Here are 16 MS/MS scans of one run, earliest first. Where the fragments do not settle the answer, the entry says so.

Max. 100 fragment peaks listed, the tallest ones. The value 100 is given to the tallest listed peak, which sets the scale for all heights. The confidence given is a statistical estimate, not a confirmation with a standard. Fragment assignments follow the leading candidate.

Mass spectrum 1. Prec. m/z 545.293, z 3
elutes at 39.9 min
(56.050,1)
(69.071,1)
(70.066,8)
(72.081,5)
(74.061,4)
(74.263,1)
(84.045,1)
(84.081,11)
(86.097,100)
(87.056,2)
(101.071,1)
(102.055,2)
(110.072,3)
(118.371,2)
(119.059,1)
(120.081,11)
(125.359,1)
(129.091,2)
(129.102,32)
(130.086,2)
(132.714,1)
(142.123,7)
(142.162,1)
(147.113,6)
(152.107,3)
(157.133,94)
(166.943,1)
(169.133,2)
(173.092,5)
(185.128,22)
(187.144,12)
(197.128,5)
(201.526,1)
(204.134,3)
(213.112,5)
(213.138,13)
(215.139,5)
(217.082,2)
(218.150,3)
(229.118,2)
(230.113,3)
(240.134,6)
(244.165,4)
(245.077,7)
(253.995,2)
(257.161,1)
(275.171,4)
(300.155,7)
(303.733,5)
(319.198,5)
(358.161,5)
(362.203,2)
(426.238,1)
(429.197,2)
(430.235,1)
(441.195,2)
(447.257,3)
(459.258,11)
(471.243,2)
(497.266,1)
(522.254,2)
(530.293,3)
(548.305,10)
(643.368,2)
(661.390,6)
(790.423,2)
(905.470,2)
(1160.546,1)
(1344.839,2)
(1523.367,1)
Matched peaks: 147.113 (y1), 74.061 (y1²⁺), 204.134 (y2), 275.171 (y3), 362.203 (y4), 459.258 (y5), 530.293 (y6), 215.139 (b2), 129.102 (y1-H2O), 130.086 (y1-NH3), 257.161 (y3-H2O), 173.092 (y4-NH3²⁺), 197.128 (b2-H2O), 187.144 (a2), 426.238 (internal-AEKP), 70.066 (imm. P), 84.045 (imm. E-H2O), 84.081 (imm. K-NH3), 86.097 (imm. L/I), 87.056 (imm. N), 102.055 (imm. E), 120.081 (imm. F)
Top hit: LTAEKPEANFAPSAGK as its M+3 isotope
Est. probability: 85%
Calculated monoisotopic mass: 1629.8362 Da
Intensity explained: 47%

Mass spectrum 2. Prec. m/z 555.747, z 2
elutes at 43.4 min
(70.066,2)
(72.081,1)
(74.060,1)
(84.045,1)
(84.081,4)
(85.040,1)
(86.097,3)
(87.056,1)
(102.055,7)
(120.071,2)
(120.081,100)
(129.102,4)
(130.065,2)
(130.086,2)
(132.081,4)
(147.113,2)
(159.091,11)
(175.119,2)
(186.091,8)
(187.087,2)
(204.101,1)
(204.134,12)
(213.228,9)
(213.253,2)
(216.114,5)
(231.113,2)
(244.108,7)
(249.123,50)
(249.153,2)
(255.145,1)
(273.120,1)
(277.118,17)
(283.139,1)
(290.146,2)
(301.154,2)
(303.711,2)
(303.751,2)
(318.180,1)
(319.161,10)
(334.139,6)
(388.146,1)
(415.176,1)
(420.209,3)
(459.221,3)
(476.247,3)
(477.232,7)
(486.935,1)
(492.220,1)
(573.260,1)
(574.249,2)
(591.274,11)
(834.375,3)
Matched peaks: 147.113 (y1), 204.134 (y2), 319.161 (y3), 420.209 (y4), 477.232 (y5), 591.274 (y6), 834.375 (y8), 277.118 (b2), 334.139 (b3), 129.102 (y1-H2O), 130.086 (y1-NH3), 459.221 (y5-H2O), 573.260 (y6-H2O), 574.249 (y6-NH3), 249.123 (a2), 216.114 (internal-GW-CO), 244.108 (internal-GW), 273.120 (internal-NGT), 388.146 (internal-NGTN[Deamidated]), 415.176 (internal-GWNG), 74.060 (imm. T), 84.045 (imm. E-H2O), 84.081 (imm. K-NH3), 87.056 (imm. N), 102.055 (imm. E), 120.081 (imm. F), 159.091 (imm. W)
Top hit: FEGWNGTN[Deamidated]GK
Est. probability: 98%
Calculated monoisotopic mass: 1109.4778 Da
Intensity explained: 82%

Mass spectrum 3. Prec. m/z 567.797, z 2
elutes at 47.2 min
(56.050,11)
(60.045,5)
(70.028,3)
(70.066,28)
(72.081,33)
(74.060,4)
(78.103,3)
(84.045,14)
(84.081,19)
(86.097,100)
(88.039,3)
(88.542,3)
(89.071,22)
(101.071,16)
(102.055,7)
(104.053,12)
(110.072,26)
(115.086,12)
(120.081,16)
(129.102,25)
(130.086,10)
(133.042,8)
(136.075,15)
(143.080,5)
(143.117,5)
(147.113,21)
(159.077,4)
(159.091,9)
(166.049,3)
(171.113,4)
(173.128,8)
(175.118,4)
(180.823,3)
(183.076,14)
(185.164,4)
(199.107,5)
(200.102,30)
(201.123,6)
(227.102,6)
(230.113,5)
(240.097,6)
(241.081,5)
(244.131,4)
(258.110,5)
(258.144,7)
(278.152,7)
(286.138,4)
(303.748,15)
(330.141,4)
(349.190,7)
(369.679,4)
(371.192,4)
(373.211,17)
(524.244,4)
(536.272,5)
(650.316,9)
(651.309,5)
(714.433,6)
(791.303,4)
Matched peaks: 147.113 (y1), 278.152 (y2), 349.190 (y3), 650.316 (y6), 258.110 (b2), 371.192 (b3), 129.102 (y1-H2O), 130.086 (y1-NH3), 240.097 (b2-H2O), 241.081 (b2-NH3), 101.071 (a1), 230.113 (a2), 258.144 (internal-SVA), 60.045 (imm. S), 72.081 (imm. V), 84.045 (imm. E-H2O), 84.081 (imm. K-NH3), 86.097 (imm. L/I), 88.039 (imm. D), 102.055 (imm. E), 104.053 (imm. M)
Top hit: QELIDSVAMK as its M+1 isotope
Est. probability: 85%
Calculated monoisotopic mass: 1132.5798 Da
Intensity explained: 49%

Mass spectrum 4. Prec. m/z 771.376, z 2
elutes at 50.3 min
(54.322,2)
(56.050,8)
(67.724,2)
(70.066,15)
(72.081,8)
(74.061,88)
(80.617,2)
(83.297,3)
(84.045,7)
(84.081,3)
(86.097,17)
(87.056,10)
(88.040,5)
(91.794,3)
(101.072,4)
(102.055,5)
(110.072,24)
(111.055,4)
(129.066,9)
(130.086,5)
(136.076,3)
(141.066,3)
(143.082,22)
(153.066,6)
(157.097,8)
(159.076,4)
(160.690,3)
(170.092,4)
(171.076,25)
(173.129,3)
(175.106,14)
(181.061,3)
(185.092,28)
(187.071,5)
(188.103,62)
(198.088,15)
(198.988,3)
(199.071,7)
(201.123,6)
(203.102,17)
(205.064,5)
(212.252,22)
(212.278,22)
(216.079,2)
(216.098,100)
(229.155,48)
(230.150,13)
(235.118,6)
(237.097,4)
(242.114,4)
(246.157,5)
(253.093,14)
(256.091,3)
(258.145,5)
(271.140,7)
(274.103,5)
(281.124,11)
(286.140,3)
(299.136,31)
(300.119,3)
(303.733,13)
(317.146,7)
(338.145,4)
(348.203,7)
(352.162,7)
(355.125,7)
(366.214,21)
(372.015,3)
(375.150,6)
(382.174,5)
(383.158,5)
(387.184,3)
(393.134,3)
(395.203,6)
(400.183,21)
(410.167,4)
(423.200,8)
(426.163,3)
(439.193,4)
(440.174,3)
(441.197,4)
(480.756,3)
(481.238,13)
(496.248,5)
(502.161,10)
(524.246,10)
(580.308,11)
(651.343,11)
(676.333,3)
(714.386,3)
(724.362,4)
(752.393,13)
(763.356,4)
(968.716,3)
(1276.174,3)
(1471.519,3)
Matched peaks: 229.155 (y2), 366.214 (y3), 481.238 (y4), 580.308 (y5), 651.343 (y6), 752.393 (y7), 216.098 (b2), 317.146 (b3), 348.203 (y3-H2O), 198.088 (b2-H2O), 199.071 (b2-NH3), 299.136 (b3-H2O), 300.119 (b3-NH3), 400.183 (b4-H2O), 87.056 (a1), 188.103 (a2), 141.066 (internal-TG-H2O), 159.076 (internal-TG), 173.129 (internal-SL-CO), 175.106 (internal-TT-CO), 185.092 (internal-TT-H2O), 201.123 (internal-SL), 203.102 (internal-TT), 235.118 (internal-HP), 253.093 (internal-DH), 256.091 (internal-TGD-H2O), 274.103 (internal-TGD), 286.140 (internal-AVD), 352.162 (internal-VDH), 375.150 (internal-TTGD), 387.184 (internal-TAVD), 423.200 (internal-AVDH), 70.066 (imm. P), 72.081 (imm. V), 74.061 (imm. T), 86.097 (imm. L/I), 88.040 (imm. D), 110.072 (imm. H)
Top hit: NTTTGDSLTAVDHPL
Est. probability: 99%
Calculated monoisotopic mass: 1540.7369 Da
Intensity explained: 66%

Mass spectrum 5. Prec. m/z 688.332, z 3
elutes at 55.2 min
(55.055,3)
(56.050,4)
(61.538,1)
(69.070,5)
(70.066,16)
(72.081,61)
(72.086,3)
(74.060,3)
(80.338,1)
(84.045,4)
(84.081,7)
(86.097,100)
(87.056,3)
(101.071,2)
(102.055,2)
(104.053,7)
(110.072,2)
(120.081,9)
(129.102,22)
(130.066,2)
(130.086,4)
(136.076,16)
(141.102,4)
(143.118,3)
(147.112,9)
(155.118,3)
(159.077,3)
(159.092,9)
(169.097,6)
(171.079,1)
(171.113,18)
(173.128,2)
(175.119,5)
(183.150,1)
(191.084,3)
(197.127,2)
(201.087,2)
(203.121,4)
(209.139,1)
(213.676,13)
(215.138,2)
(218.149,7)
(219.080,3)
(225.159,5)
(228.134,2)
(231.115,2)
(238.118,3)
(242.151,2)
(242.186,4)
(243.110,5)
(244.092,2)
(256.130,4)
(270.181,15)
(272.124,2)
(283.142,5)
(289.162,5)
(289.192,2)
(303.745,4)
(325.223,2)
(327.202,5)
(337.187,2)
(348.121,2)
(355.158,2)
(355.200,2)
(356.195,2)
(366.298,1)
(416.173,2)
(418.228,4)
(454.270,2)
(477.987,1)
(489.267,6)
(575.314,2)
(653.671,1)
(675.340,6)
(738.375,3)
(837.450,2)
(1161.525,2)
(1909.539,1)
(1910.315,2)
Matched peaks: 147.112 (y1), 74.060 (y1²⁺), 218.149 (y2), 289.192 (y3), 418.228 (y4), 489.267 (y5), 675.340 (y6), 171.113 (b2), 270.181 (b3), 129.102 (y1-H2O), 130.086 (y1-NH3), 143.118 (a2), 242.186 (a3), 201.087 (internal-AE), 203.121 (internal-VM-CO), 231.115 (internal-VM), 242.151 (internal-QI), 244.092 (internal-DQ), 272.124 (internal-AEA), 72.081 (imm. V), 84.045 (imm. E-H2O), 84.081 (imm. K-NH3), 86.097 (imm. L/I), 101.071 (imm. Q), 102.055 (imm. E), 104.053 (imm. M), 159.092 (imm. W)
Top hit: IGVMN[Deamidated]GDKSEDQIWAEAAK
Est. probability: 70%
Competing matches: IGVMNGDKSEDQ[Deamidated]IWAEAAK (prob. 15%)

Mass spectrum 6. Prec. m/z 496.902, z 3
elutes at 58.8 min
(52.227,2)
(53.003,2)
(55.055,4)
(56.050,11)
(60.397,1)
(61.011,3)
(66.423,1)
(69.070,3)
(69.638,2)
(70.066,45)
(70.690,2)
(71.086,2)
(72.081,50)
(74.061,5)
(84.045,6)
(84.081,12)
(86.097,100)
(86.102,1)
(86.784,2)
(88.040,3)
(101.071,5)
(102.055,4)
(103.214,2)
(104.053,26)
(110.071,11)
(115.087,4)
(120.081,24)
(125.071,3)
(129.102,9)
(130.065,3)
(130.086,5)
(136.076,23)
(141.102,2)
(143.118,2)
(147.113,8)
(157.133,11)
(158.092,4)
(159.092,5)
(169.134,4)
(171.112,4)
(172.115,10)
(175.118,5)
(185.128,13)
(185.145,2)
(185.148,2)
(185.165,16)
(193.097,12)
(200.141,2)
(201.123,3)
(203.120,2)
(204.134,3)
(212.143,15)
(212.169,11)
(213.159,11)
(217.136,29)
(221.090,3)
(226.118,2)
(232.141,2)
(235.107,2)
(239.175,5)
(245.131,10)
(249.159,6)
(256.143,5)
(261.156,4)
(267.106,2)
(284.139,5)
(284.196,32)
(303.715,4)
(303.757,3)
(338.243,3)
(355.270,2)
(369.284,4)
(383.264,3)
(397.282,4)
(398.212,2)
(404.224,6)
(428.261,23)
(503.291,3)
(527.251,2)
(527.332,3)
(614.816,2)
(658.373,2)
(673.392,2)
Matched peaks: 147.113 (y1), 74.061 (y1²⁺), 204.134 (y2), 261.156 (y3), 398.212 (y4), 527.251 (y5), 245.131 (b2), 129.102 (y1-H2O), 130.086 (y1-NH3), 217.136 (a2), 256.143 (internal-PW-CO), 267.106 (internal-EH), 284.139 (internal-PW), 70.066 (imm. P), 84.045 (imm. E-H2O), 84.081 (imm. K-NH3), 86.097 (imm. L/I), 88.040 (imm. D), 102.055 (imm. E), 104.053 (imm. M), 110.071 (imm. H), 120.081 (imm. F), 159.092 (imm. W)
Top hit: MIFPWATDEHGGK
Est. probability: 25%

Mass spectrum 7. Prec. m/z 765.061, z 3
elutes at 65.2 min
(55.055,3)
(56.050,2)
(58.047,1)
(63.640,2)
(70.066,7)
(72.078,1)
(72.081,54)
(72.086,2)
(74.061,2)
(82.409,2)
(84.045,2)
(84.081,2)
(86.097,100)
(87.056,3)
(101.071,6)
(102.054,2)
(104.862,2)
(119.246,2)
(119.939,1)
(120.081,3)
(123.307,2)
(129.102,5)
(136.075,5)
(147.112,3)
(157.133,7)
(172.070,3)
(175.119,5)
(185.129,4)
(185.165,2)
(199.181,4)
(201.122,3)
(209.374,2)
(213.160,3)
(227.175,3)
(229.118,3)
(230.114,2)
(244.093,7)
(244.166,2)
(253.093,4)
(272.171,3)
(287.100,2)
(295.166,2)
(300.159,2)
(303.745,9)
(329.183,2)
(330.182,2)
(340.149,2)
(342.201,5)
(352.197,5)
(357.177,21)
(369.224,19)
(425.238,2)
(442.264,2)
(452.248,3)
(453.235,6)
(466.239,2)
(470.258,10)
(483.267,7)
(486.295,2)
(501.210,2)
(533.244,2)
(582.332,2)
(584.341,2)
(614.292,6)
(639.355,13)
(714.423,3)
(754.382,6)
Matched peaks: 175.119 (y1), 272.171 (y2), 369.224 (y3), 483.267 (y4), 582.332 (y5), 639.355 (y6), 754.382 (y7), 253.093 (b2), 501.210 (b4), 614.292 (b5), 352.197 (y3-NH3), 466.239 (y4-NH3), 157.133 (internal-LA-CO), 172.070 (internal-NG), 185.129 (internal-LA), 185.165 (internal-VL-CO), 199.181 (internal-IL-CO), 201.122 (internal-LD-CO), 213.160 (internal-VL), 227.175 (internal-IL), 229.118 (internal-LD), 244.093 (internal-EN), 287.100 (internal-NGD), 357.177 (internal-LEN), 470.258 (internal-ILEN), 70.066 (imm. P), 72.081 (imm. V), 74.061 (imm. T), 84.045 (imm. E-H2O), 86.097 (imm. L/I), 87.056 (imm. N), 102.054 (imm. E), 120.081 (imm. F)
Top hit: DHTFILENGDVLALDGVNPPR as its M+1 isotope
Est. probability: 98%
Calculated monoisotopic mass: 2291.1546 Da
Intensity explained: 77%

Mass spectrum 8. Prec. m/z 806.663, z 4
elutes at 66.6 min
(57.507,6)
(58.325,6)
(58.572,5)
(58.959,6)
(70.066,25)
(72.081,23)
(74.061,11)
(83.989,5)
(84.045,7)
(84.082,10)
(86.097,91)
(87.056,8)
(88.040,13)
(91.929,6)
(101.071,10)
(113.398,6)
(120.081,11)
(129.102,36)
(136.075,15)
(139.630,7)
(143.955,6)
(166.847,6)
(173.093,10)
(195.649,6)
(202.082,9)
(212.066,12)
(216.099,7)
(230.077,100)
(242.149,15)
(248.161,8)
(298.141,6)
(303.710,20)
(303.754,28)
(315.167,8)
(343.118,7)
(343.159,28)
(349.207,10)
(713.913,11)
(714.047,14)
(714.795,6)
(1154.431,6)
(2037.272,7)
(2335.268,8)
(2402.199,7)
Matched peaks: 74.061 (y1²⁺), 248.161 (y2), 349.207 (y3), 230.077 (b2), 343.159 (b3), 129.102 (y1-H2O), 212.066 (b2-H2O), 88.040 (a1), 202.082 (a2), 315.167 (a3), 173.093 (internal-AT), 216.099 (internal-GAS), 70.066 (imm. P), 72.081 (imm. V), 84.045 (imm. E-H2O), 84.082 (imm. K-NH3), 86.097 (imm. L/I), 87.056 (imm. N), 120.081 (imm. F), 136.075 (imm. Y)
Top hit: DNIATN[Deamidated]GLETTGASHILSGFKPVYDATVTTK as its M+1 isotope
Est. probability: 50%
Competing matches: DNIATNGLETTGASHILSGFKPVYDATVTTK as its M+2 isotope (prob. 10%)

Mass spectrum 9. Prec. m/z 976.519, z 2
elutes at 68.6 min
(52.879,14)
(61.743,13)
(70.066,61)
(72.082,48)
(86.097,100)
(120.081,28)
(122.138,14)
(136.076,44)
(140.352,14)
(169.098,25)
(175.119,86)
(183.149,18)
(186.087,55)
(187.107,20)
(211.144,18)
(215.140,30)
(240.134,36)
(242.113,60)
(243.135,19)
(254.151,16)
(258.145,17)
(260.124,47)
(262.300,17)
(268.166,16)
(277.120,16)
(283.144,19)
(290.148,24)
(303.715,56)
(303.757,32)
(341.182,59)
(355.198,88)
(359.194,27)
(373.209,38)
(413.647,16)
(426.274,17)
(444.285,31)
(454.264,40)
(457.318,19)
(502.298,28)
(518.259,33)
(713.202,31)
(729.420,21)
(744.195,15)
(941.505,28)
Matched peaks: 175.119 (y1), 290.148 (y2), 502.298 (y4), 729.420 (y6), 941.505 (y8), 187.107 (b2), 258.145 (b3), 359.194 (b4), 169.098 (b2-H2O), 240.134 (b3-H2O), 341.182 (b4-H2O), 454.264 (b5-H2O), 215.140 (internal-TL), 242.113 (internal-SAT-H2O), 260.124 (internal-SAT), 277.120 (internal-FE), 373.209 (internal-SATL), 70.066 (imm. P), 72.082 (imm. V), 86.097 (imm. L/I), 120.081 (imm. F), 136.076 (imm. Y)
Top hit: VSATLYFEVPDQVLVDR as its M+1 isotope
Est. probability: 99%
Calculated monoisotopic mass: 1950.0098 Da
Intensity explained: 61%

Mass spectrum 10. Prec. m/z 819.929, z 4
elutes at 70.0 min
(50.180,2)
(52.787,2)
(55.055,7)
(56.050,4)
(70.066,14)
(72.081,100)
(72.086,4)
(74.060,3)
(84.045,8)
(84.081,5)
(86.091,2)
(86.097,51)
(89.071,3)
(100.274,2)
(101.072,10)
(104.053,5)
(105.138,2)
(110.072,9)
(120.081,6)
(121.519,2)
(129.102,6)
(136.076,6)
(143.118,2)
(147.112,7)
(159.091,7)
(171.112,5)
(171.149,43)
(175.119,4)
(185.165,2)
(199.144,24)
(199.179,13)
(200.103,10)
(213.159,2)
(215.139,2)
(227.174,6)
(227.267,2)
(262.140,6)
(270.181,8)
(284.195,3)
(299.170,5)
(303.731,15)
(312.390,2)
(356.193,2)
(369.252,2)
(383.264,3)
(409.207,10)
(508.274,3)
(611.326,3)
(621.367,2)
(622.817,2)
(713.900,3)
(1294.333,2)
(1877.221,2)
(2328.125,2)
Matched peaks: 147.112 (y1), 74.060 (y1²⁺), 262.140 (y2), 409.207 (y3), 508.274 (y4), 621.367 (y5), 199.144 (b2), 270.181 (b3), 369.252 (b4), 129.102 (y1-H2O), 171.149 (a2), 143.118 (internal-VA-CO), 171.112 (internal-VA), 185.165 (internal-VL-CO), 200.103 (internal-AQ), 213.159 (internal-VL), 284.195 (internal-AVL), 299.170 (internal-VAQ), 356.193 (internal-GVAQ), 383.264 (internal-VAVL), 72.081 (imm. V), 84.045 (imm. E-H2O), 84.081 (imm. K-NH3), 86.097 (imm. L/I), 101.072 (imm. Q), 110.072 (imm. H), 120.081 (imm. F), 159.091 (imm. W)
Top hit: VVAVLVHDENGVAQVATEAHAGQTAWLVFDK as its M+2 isotope
Est. probability: 85%
Calculated monoisotopic mass: 3273.6782 Da
Intensity explained: 75%

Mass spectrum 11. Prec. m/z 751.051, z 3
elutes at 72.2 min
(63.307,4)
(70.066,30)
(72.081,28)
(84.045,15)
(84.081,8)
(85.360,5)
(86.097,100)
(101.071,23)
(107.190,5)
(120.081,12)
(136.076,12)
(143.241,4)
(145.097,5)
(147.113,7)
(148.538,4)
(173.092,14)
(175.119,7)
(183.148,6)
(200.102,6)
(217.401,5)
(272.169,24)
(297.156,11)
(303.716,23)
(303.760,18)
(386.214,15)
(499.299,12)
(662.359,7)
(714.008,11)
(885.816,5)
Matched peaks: 175.119 (y1), 272.169 (y2), 386.214 (y3), 499.299 (y4), 662.359 (y5), 173.092 (b2), 145.097 (a2), 200.102 (internal-AQ), 297.156 (internal-PAQ), 70.066 (imm. P), 84.045 (imm. Q-NH3), 86.097 (imm. L/I), 101.071 (imm. Q), 136.076 (imm. Y)
Top hit: TAAQMYGSPAQLLQQYLNPR as its M+1 isotope
Est. probability: 90%
Calculated monoisotopic mass: 2249.1263 Da
Intensity explained: 66%

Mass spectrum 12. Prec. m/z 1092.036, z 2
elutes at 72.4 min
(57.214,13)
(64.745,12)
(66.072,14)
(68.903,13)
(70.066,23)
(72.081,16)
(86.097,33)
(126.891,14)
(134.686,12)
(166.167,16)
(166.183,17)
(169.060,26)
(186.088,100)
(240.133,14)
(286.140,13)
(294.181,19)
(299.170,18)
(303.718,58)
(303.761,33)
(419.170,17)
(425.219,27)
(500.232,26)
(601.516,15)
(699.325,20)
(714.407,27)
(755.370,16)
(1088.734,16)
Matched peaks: 294.181 (y2), 425.219 (y3), 186.088 (b2), 299.170 (b3), 699.325 (b7), 169.060 (b2-NH3), 286.140 (internal-VDA), 72.081 (imm. V), 86.097 (imm. L/I)
Top hit: GQIDVDAVVMAGQSASDLMFK as its M+1 isotope
Est. probability: 80%

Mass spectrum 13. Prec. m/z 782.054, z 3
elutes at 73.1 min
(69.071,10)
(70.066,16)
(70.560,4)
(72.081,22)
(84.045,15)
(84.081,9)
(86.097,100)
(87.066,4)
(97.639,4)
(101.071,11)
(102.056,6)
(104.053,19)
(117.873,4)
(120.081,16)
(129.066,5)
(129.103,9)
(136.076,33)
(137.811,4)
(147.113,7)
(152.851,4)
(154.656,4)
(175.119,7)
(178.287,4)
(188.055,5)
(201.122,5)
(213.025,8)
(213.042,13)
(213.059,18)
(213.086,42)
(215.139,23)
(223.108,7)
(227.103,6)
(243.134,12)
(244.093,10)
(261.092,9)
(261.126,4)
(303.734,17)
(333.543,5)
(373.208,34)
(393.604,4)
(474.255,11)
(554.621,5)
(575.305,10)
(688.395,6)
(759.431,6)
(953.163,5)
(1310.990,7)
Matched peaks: 147.113 (y1), 373.208 (y3), 474.255 (y4), 575.305 (y5), 688.395 (y6), 759.431 (y7), 243.134 (b2), 129.103 (y1-H2O), 102.056 (a1), 215.139 (a2), 201.122 (internal-SL), 227.103 (internal-PE), 244.093 (internal-DQ), 261.092 (internal-ME), 70.066 (imm. P), 84.045 (imm. E-H2O), 84.081 (imm. K-NH3), 86.097 (imm. L/I), 101.071 (imm. Q), 104.053 (imm. M), 120.081 (imm. F), 136.076 (imm. Y)
Top hit: EIMESLGFDQAISYALTTPEK as its M+1 isotope
Est. probability: 90%
Calculated monoisotopic mass: 2342.1352 Da
Intensity explained: 64%

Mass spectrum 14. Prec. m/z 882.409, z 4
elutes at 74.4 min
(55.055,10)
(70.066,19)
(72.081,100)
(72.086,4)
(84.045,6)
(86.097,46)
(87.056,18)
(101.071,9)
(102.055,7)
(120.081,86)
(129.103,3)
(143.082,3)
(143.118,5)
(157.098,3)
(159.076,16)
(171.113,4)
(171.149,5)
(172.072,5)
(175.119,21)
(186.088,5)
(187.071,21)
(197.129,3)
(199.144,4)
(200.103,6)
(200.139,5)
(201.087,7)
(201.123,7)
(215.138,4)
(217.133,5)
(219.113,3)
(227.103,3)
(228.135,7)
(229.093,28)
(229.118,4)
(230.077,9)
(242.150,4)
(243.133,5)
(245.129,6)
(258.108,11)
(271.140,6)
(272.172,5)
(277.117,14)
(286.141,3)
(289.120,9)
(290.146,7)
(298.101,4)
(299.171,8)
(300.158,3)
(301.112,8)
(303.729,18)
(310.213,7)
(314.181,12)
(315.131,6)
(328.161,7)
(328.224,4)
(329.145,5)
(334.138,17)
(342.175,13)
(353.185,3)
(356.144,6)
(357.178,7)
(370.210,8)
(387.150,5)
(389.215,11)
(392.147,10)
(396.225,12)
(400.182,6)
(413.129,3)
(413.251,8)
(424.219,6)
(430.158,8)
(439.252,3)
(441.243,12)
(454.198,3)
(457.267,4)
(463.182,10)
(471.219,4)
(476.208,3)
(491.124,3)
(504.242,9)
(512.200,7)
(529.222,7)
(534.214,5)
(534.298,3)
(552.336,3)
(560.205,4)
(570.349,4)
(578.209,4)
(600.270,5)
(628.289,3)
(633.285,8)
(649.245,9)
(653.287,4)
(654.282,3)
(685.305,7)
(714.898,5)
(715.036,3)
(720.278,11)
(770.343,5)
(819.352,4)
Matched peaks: 175.119 (y1), 290.146 (y2), 389.215 (y3), 504.242 (y4), 633.285 (y5), 770.343 (y6), 685.305 (y11²⁺), 187.071 (b2), 334.138 (b3), 463.182 (b4), 578.209 (b5), 649.245 (b6), 720.278 (b7), 819.352 (b8), 159.076 (a2), 129.103 (internal-VG-CO), 143.082 (internal-AA), 143.118 (internal-AV-CO), 157.098 (internal-VG), 171.113 (internal-AV), 171.149 (internal-VV-CO), 172.072 (internal-GN), 186.088 (internal-NA), 199.144 (internal-VV), 200.103 (internal-QA), 200.139 (internal-VQ-CO), 201.087 (internal-AE), 201.123 (internal-EV-CO), 219.113 (internal-AF), 227.103 (internal-PE), 228.135 (internal-VQ), 229.093 (internal-GGN), 229.118 (internal-EV), 230.077 (internal-DN), 242.150 (internal-AAV), 258.108 (internal-DAA), 271.140 (internal-QAA), 277.117 (internal-FE), 286.141 (internal-AVD), 299.171 (internal-AVQ), 301.112 (internal-DNA), 315.131 (internal-NAE), 328.161 (internal-VGGN), 329.145 (internal-VDN), 342.175 (internal-GGNL), 356.144 (internal-PEE), 357.178 (internal-DAAV), 370.210 (internal-AAVQ), 387.150 (internal-EDAA), 392.147 (internal-FED), 400.182 (internal-AVDN), 430.158 (internal-DNAE), 600.270 (internal-PEEMI), 70.066 (imm. P), 72.081 (imm. V), 84.045 (imm. E-H2O), 86.097 (imm. L/I), 87.056 (imm. N), 101.071 (imm. Q), 102.055 (imm. E), 120.081 (imm. F)
Top hit: DAFEDAAVQAAVDNAEVVGGNLPEEMIHEDVDR as its M+1 isotope
Est. probability: 85%
Calculated monoisotopic mass: 3524.6002 Da
Intensity explained: 77%

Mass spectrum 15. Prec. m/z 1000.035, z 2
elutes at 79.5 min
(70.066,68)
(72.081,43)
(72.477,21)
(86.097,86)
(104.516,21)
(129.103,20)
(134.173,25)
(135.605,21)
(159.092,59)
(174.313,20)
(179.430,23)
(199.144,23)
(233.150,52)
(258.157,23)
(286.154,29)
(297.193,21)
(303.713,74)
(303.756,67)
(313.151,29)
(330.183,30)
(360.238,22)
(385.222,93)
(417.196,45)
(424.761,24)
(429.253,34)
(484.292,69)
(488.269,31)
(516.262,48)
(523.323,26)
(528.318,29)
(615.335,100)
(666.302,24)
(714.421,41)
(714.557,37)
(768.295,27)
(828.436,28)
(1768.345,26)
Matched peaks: 233.150 (y2), 199.144 (b2), 385.222 (b3), 484.292 (b4), 615.335 (b5), 286.154 (internal-VW), 313.151 (internal-PTN), 330.183 (internal-VMV), 417.196 (internal-WVM), 516.262 (internal-VWVM), 70.066 (imm. P), 72.081 (imm. V), 86.097 (imm. L/I), 159.092 (imm. W)
Top hit: VVWVMVPAGVPTNSTIDTL
Est. probability: 70%

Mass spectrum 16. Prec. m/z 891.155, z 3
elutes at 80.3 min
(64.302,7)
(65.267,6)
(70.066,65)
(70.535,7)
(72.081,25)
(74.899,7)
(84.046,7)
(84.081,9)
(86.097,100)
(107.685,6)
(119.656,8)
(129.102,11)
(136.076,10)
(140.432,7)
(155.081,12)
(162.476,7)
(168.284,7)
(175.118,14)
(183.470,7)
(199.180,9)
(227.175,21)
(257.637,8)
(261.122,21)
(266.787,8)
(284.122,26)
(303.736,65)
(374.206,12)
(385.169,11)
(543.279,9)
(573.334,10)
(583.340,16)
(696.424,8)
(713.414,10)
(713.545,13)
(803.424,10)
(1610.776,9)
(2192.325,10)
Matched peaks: 175.118 (y1), 573.334 (y5), 803.424 (y7), 227.175 (b2), 583.340 (b6), 696.424 (b7), 199.180 (a2), 155.081 (internal-PG), 261.122 (internal-PY), 284.122 (internal-PGE), 374.206 (internal-LPY), 385.169 (internal-PGET), 70.066 (imm. P), 72.081 (imm. V), 86.097 (imm. L/I), 136.076 (imm. Y)
Top hit: ILVEAGLLPYLPGETGLMTEADVLR as its M+1 isotope
Est. probability: 90%
Calculated monoisotopic mass: 2669.4350 Da
Intensity explained: 62%

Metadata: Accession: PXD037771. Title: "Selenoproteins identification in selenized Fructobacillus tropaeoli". In terms of species, the sample is from Fructobacillus tropaeoli. The sample: strain: CRL 2034; material: cell-free extract; medium: MRSf; time: 24 h growth; extract: size-exclusion chromatography selenium peak fraction, trypsin digest. Proteins were digested with trypsin. The peptide ions were fragmented by HCD; the mass spectrometer was Q Exactive HF.